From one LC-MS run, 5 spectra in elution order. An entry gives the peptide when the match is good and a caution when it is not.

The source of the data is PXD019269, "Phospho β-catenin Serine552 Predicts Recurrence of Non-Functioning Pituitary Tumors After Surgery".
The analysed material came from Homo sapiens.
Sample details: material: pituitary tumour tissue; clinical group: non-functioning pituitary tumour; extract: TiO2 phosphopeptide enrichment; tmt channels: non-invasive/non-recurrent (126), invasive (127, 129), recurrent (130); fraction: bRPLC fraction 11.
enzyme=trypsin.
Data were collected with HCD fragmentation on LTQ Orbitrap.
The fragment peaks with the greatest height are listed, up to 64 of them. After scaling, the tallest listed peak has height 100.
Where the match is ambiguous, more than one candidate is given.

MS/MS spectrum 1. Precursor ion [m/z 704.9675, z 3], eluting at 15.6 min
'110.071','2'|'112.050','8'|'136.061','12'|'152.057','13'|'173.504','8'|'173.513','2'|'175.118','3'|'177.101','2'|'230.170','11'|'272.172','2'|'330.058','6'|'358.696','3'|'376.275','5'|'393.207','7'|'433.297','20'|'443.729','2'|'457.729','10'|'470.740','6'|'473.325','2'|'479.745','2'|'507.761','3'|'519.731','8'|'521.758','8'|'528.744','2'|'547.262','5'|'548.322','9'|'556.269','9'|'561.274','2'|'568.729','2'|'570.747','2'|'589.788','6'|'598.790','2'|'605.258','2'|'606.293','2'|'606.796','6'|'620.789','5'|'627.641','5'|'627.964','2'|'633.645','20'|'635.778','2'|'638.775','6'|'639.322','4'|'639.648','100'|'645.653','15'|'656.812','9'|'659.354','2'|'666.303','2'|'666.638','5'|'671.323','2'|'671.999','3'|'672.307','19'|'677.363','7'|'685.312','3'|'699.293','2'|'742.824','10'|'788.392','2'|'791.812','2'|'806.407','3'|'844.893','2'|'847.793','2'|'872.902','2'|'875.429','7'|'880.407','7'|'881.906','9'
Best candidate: [TMT6plex]-GRGSES[Phospho]EQS[Phospho]EEDGK[TMT6plex] (95%)
Annotated peaks:
'110.071','2' = n/a|'112.050','8' = n/a|'136.061','12' = n/a|'152.057','13' = n/a|'173.504','8' = n/a|'173.513','2' = n/a|'175.118','3' = n/a|'177.101','2' = n/a|'230.170','11' = tag ion|'272.172','2' = n/a|'330.058','6' = n/a|'358.696','3' = b5²⁺|'376.275','5' = y1|'393.207','7' = b6-H3PO4²⁺|'433.297','20' = y2|'443.729','2' = n/a|'457.729','10' = b7-H3PO4²⁺|'470.740','6' = n/a|'473.325','2' = n/a|'479.745','2' = n/a|'507.761','3' = n/a|'519.731','8' = n/a|'521.758','8' = b8-H3PO4²⁺|'528.744','2' = n/a|'547.262','5' = n/a|'548.322','9' = y3|'556.269','9' = n/a|'561.274','2' = n/a|'568.729','2' = n/a|'570.747','2' = b8²⁺|'589.788','6' = n/a|'598.790','2' = n/a|'605.258','2' = b9-H3PO4²⁺|'606.293','2' = n/a|'606.796','6' = n/a|'620.789','5' = n/a|'627.641','5' = n/a|'627.964','2' = n/a|'633.645','20' = n/a|'635.778','2' = n/a|'638.775','6' = n/a|'639.322','4' = n/a|'639.648','100' = n/a|'645.653','15' = n/a|'656.812','9' = n/a|'659.354','2' = y4-H2O|'666.303','2' = n/a|'666.638','5' = n/a|'671.323','2' = n/a|'671.999','3' = n/a|'672.307','19' = parent-H3PO4³⁺|'677.363','7' = y4|'685.312','3' = n/a|'699.293','2' = parent-NH3³⁺|'742.824','10' = n/a|'788.392','2' = y5-H2O|'791.812','2' = b12-H3PO4²⁺|'806.407','3' = y5|'844.893','2' = n/a|'847.793','2' = n/a|'872.902','2' = n/a|'875.429','7' = y6-H3PO4|'880.407','7' = n/a|'881.906','9' = n/a

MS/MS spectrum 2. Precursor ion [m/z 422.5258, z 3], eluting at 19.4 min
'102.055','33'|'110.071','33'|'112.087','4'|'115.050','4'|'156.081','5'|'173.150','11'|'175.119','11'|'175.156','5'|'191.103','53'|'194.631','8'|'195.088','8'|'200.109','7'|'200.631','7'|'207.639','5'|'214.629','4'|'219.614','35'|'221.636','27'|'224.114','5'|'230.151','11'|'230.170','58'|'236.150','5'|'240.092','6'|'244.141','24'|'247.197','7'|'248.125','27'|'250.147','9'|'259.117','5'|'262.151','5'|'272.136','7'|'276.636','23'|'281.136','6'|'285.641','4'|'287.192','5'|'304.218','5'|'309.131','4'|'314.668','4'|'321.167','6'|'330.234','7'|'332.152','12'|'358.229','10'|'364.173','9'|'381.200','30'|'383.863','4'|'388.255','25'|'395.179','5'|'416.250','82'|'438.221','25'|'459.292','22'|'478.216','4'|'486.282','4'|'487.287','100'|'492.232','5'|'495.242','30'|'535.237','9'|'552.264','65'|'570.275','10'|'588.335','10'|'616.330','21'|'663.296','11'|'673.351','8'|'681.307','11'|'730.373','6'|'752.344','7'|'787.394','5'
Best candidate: [TMT6plex]-WAEGGGHS[Phospho]R (99%)
Annotated peaks:
'102.055','33' = Imm-E|'110.071','33' = Imm-H|'112.087','4' = Imm-R-NH3|'115.050','4' = GG internal|'156.081','5' = n/a|'173.150','11' = n/a|'175.119','11' = y1|'175.156','5' = n/a|'191.103','53' = y3-H3PO4²⁺|'194.631','8' = n/a|'195.088','8' = GH internal|'200.109','7' = n/a|'200.631','7' = n/a|'207.639','5' = n/a|'214.629','4' = n/a|'219.614','35' = y4-H3PO4²⁺|'221.636','27' = n/a|'224.114','5' = n/a|'230.151','11' = n/a|'230.170','58' = tag ion|'236.150','5' = n/a|'240.092','6' = y3²⁺|'244.141','24' = y2-H3PO4|'247.197','7' = n/a|'248.125','27' = y5-H3PO4²⁺|'250.147','9' = n/a|'259.117','5' = n/a|'262.151','5' = n/a|'272.136','7' = n/a|'276.636','23' = y6-H3PO4²⁺|'281.136','6' = n/a|'285.641','4' = n/a|'287.192','5' = n/a|'304.218','5' = n/a|'309.131','4' = GGGH internal|'314.668','4' = n/a|'321.167','6' = n/a|'330.234','7' = n/a|'332.152','12' = n/a|'358.229','10' = n/a|'364.173','9' = n/a|'381.200','30' = y3-H3PO4|'383.863','4' = n/a|'388.255','25' = a1|'395.179','5' = n/a|'416.250','82' = b1|'438.221','25' = y4-H3PO4|'459.292','22' = a2|'478.216','4' = n/a|'486.282','4' = n/a|'487.287','100' = b2|'492.232','5' = n/a|'495.242','30' = y5-H3PO4|'535.237','9' = n/a|'552.264','65' = y6-H3PO4|'570.275','10' = n/a|'588.335','10' = a3|'616.330','21' = b3|'663.296','11' = n/a|'673.351','8' = b4|'681.307','11' = y7-H3PO4|'730.373','6' = b5|'752.344','7' = y8-H3PO4|'787.394','5' = b6

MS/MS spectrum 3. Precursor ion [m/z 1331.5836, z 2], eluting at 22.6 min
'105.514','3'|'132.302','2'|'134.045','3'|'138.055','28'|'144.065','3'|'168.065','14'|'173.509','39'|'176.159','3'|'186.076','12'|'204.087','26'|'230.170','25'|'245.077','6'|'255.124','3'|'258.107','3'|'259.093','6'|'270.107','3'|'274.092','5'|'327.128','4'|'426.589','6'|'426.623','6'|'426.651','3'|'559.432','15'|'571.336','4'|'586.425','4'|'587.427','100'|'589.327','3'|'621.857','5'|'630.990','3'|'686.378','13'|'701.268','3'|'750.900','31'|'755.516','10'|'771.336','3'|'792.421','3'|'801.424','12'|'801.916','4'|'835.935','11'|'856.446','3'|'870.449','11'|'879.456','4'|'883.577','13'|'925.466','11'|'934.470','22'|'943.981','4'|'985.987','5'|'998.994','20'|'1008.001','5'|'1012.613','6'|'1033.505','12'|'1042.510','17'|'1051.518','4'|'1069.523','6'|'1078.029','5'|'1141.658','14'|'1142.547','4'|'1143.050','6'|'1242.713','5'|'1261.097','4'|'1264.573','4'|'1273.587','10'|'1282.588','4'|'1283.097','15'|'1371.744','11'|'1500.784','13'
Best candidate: [TMT6plex]-K[TMT6plex]PAQEETEETS[Phospho]SQESAEED (60%); or [TMT6plex]-K[TMT6plex]PAQEETEET[Phospho]SSQESAEED (25%); or [TMT6plex]-K[TMT6plex]PAQEETEETSS[Phospho]QESAEED (10%)
Annotated peaks under the best match:
'105.514','3' = n/a|'132.302','2' = n/a|'134.045','3' = y1|'138.055','28' = n/a|'144.065','3' = n/a|'168.065','14' = n/a|'173.509','39' = n/a|'176.159','3' = n/a|'186.076','12' = n/a|'204.087','26' = n/a|'230.170','25' = tag ion|'245.077','6' = y2-H2O|'255.124','3' = n/a|'258.107','3' = QE internal|'259.093','6' = EE internal|'270.107','3' = n/a|'274.092','5' = n/a|'327.128','4' = n/a|'426.589','6' = n/a|'426.623','6' = n/a|'426.651','3' = n/a|'559.432','15' = a1|'571.336','4' = n/a|'586.425','4' = n/a|'587.427','100' = b1|'589.327','3' = n/a|'621.857','5' = n/a|'630.990','3' = n/a|'686.378','13' = n/a|'701.268','3' = n/a|'750.900','31' = b9²⁺|'755.516','10' = b3|'771.336','3' = n/a|'792.421','3' = b10-H2O²⁺|'801.424','12' = b10²⁺|'801.916','4' = n/a|'835.935','11' = b11-H3PO4²⁺|'856.446','3' = n/a|'870.449','11' = n/a|'879.456','4' = b12-H3PO4²⁺|'883.577','13' = b4|'925.466','11' = n/a|'934.470','22' = n/a|'943.981','4' = n/a|'985.987','5' = n/a|'998.994','20' = n/a|'1008.001','5' = b14-H3PO4²⁺|'1012.613','6' = b5|'1033.505','12' = n/a|'1042.510','17' = n/a|'1051.518','4' = b15-H3PO4²⁺|'1069.523','6' = n/a|'1078.029','5' = n/a|'1141.658','14' = b6|'1142.547','4' = n/a|'1143.050','6' = n/a|'1242.713','5' = b7|'1261.097','4' = n/a|'1264.573','4' = n/a|'1273.587','10' = n/a|'1282.588','4' = parent-H3PO4²⁺|'1283.097','15' = n/a|'1371.744','11' = b8|'1500.784','13' = b9

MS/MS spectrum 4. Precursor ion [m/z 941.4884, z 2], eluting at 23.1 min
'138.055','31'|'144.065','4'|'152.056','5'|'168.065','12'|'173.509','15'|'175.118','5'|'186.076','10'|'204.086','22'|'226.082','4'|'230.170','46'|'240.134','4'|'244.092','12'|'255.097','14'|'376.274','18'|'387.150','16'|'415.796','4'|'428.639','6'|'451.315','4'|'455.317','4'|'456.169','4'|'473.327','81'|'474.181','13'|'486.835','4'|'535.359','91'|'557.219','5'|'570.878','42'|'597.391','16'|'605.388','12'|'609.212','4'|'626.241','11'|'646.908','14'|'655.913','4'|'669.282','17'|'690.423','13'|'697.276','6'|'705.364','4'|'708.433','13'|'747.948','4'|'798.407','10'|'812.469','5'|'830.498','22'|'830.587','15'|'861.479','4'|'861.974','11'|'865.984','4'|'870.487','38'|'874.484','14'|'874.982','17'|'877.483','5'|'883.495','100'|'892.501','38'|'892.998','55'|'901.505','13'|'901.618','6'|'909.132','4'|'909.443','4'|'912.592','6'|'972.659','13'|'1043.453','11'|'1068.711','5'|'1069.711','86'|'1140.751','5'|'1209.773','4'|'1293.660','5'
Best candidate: [Acetyl]-TENSTS[Phospho]APAAK[TMT6plex]PK[TMT6plex] (98%)
Annotated peaks:
'138.055','31' = n/a|'144.065','4' = b1|'152.056','5' = n/a|'168.065','12' = n/a|'173.509','15' = n/a|'175.118','5' = n/a|'186.076','10' = n/a|'204.086','22' = n/a|'226.082','4' = EN-H2O internal|'230.170','46' = tag ion|'240.134','4' = APA internal|'244.092','12' = EN internal|'255.097','14' = b2-H2O|'376.274','18' = y1|'387.150','16' = b3|'415.796','4' = n/a|'428.639','6' = n/a|'451.315','4' = n/a|'455.317','4' = y2-H2O|'456.169','4' = b4-H2O|'473.327','81' = y2|'474.181','13' = b4|'486.835','4' = n/a|'535.359','91' = y6²⁺|'557.219','5' = b5-H2O|'570.878','42' = y7²⁺|'597.391','16' = PAAK[TMT6plex] internal|'605.388','12' = y8-H3PO4²⁺|'609.212','4' = n/a|'626.241','11' = n/a|'646.908','14' = n/a|'655.913','4' = y9-H3PO4²⁺|'669.282','17' = n/a|'690.423','13' = n/a|'697.276','6' = n/a|'705.364','4' = n/a|'708.433','13' = n/a|'747.948','4' = n/a|'798.407','10' = n/a|'812.469','5' = n/a|'830.498','22' = n/a|'830.587','15' = y3|'861.479','4' = n/a|'861.974','11' = n/a|'865.984','4' = n/a|'870.487','38' = n/a|'874.484','14' = n/a|'874.982','17' = n/a|'877.483','5' = n/a|'883.495','100' = n/a|'892.501','38' = parent-H3PO4²⁺|'892.998','55' = parent-H3PO4²⁺ iso1|'901.505','13' = n/a|'901.618','6' = y4|'909.132','4' = n/a|'909.443','4' = n/a|'912.592','6' = n/a|'972.659','13' = y5|'1043.453','11' = n/a|'1068.711','5' = n/a|'1069.711','86' = y6|'1140.751','5' = y7|'1209.773','4' = y8-H3PO4|'1293.660','5' = n/a

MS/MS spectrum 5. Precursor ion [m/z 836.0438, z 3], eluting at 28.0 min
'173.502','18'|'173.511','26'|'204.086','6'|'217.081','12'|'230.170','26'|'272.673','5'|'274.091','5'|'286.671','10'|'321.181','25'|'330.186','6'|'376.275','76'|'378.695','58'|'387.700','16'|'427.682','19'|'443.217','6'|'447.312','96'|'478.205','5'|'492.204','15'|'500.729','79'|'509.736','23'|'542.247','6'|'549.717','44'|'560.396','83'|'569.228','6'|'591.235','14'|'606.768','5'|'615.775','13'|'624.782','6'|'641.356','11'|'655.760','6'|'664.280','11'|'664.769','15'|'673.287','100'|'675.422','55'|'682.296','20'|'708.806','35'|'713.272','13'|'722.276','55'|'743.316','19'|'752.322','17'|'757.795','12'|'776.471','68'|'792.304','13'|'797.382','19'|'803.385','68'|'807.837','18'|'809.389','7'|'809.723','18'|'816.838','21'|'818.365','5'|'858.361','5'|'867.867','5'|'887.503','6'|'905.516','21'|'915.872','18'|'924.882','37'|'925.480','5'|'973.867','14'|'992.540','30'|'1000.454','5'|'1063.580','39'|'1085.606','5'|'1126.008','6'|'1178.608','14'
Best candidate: [TMT6plex]-GRES[Phospho]DEDTEDASETDLAK[TMT6plex] (99%)
Annotated peaks:
'173.502','18' = n/a|'173.511','26' = n/a|'204.086','6' = n/a|'217.081','12' = DT internal|'230.170','26' = tag ion|'272.673','5' = n/a|'274.091','5' = n/a|'286.671','10' = b3²⁺|'321.181','25' = b4-H3PO4²⁺|'330.186','6' = n/a|'376.275','76' = y1|'378.695','58' = b5-H3PO4²⁺|'387.700','16' = n/a|'427.682','19' = b5²⁺|'443.217','6' = b6-H3PO4²⁺|'447.312','96' = y2|'478.205','5' = n/a|'492.204','15' = b6²⁺|'500.729','79' = b7-H3PO4²⁺|'509.736','23' = n/a|'542.247','6' = n/a|'549.717','44' = b7²⁺|'560.396','83' = y3|'569.228','6' = n/a|'591.235','14' = b8-H2O²⁺|'606.768','5' = n/a|'615.775','13' = b9-H3PO4²⁺|'624.782','6' = n/a|'641.356','11' = b4-H3PO4|'655.760','6' = b9-H2O²⁺|'664.280','11' = n/a|'664.769','15' = b9²⁺|'673.287','100' = b10-H3PO4²⁺|'675.422','55' = y4|'682.296','20' = n/a|'708.806','35' = b11-H3PO4²⁺|'713.272','13' = b10-H2O²⁺|'722.276','55' = b10²⁺|'743.316','19' = n/a|'752.322','17' = b12-H3PO4²⁺|'757.795','12' = b11²⁺|'776.471','68' = y5|'792.304','13' = b12-H2O²⁺|'797.382','19' = n/a|'803.385','68' = parent-H3PO4³⁺|'807.837','18' = n/a|'809.389','7' = n/a|'809.723','18' = n/a|'816.838','21' = b13-H3PO4²⁺|'818.365','5' = n/a|'858.361','5' = n/a|'867.867','5' = n/a|'887.503','6' = y6-H2O|'905.516','21' = y6|'915.872','18' = n/a|'924.882','37' = b15-H3PO4²⁺|'925.480','5' = n/a|'973.867','14' = b15²⁺|'992.540','30' = y7|'1000.454','5' = b7-H3PO4|'1063.580','39' = y8|'1085.606','5' = n/a|'1126.008','6' = n/a|'1178.608','14' = y9